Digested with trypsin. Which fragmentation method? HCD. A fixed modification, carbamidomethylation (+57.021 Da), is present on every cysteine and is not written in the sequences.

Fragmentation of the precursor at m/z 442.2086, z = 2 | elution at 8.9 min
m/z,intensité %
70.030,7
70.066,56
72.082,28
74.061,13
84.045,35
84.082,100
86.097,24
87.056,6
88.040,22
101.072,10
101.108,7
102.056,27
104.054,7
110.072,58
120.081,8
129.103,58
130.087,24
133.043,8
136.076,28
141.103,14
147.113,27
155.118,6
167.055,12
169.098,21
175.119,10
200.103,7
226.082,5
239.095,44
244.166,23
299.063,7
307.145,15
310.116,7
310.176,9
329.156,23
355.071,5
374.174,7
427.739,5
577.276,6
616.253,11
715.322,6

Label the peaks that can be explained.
{"y1 +K": 147.11, "y2 +C": 307.15, "y5 +HGD": 616.25, "y6 +V": 715.32, "b2 +PA": 169.10, "b6": 577.28, "y1-H2O": 129.10, "y1-NH3": 130.09, "a2": 141.10, "HGD internal": 310.12, "imm. P": 70.07, "imm. V": 72.08, "imm. K-NH3": 84.08, "imm. D": 88.04, "imm. K": 101.11, "imm. H": 110.07, "imm. C(cam)": 133.04}

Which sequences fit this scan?
PAVHGDCK
Match confidence: 0.95
Competing matches: none close

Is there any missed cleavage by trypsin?
No missed cleavages.

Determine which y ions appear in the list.
y1, y2, y5 and y6.

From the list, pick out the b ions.
b2 and b6.